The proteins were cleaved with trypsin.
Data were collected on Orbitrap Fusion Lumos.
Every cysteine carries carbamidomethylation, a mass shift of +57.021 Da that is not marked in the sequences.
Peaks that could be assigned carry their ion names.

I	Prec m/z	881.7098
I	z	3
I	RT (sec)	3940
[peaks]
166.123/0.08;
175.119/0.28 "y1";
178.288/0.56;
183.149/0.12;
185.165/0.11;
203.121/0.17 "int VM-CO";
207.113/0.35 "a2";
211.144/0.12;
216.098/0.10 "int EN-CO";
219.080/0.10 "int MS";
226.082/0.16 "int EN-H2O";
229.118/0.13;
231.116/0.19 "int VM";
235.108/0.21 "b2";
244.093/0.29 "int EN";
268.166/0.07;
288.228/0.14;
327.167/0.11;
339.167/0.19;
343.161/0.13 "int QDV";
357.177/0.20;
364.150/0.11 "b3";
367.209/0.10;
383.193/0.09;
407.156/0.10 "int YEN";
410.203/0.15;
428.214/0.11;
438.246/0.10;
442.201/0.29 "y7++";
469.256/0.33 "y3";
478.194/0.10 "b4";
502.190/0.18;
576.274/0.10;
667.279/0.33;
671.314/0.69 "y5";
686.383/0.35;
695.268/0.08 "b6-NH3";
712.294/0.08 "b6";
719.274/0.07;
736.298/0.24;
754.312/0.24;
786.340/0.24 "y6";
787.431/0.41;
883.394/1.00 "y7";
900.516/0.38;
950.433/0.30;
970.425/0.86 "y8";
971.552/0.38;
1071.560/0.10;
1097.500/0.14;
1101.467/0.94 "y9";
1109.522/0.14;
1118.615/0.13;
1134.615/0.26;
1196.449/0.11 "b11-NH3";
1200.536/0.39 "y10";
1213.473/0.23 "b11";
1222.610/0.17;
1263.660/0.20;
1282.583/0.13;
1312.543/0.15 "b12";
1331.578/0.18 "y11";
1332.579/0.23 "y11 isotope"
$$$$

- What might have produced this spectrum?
  AYENSFSGNQDVMVMSPDSDFFR
Confidence in the match: near certain, 99%

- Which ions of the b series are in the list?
  b2, b3, b4, b6, b11 and b12.